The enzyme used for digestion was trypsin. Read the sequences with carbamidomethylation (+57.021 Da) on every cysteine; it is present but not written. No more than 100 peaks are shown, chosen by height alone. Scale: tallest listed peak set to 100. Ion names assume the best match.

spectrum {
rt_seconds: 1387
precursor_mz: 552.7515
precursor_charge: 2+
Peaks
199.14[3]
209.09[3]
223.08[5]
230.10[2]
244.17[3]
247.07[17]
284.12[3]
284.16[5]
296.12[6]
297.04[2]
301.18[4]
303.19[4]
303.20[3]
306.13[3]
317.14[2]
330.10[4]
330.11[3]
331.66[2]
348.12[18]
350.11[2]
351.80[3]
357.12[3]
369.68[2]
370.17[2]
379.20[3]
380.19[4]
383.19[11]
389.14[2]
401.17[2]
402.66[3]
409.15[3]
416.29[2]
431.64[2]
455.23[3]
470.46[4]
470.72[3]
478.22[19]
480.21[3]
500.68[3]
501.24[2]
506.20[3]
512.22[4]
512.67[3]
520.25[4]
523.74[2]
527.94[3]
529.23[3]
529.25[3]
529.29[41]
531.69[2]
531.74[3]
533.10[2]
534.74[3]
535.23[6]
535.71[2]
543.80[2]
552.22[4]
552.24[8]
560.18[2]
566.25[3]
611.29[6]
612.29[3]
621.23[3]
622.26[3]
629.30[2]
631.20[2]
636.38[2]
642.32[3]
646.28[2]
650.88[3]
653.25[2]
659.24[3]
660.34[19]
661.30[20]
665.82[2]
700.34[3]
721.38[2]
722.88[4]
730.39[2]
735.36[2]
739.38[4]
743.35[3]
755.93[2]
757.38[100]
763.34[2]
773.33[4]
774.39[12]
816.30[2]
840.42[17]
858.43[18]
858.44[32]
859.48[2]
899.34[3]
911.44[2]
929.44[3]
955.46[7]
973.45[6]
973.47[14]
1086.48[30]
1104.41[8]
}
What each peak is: 303.20 [y3], 529.29 [y5], 660.34 [y6], 757.38 [y7], 379.20 [y7++], 858.44 [y8], 973.47 [y9], 247.07 [b2], 348.12 [b3], 642.32 [y6-H2O], 739.38 [y7-H2O], 840.42 [y8-H2O], 955.46 [y9-H2O], 478.22 [y9-H2O++], 330.11 [b3-H2O], 284.12 [internal PEG], 383.19 [internal PEGV], 512.22 [internal PMPEG]
Peptide call: MDTPMPEGVK, probability 99%
PTMs: none
Theoretical neutral mass: 1103.4991 Da
Intensity explained: 50%
Cleavages seen: 6 of 9
Neutral mass: 1103.488 Da
Order not fixed by the main ion series: P6-E7, G8-K10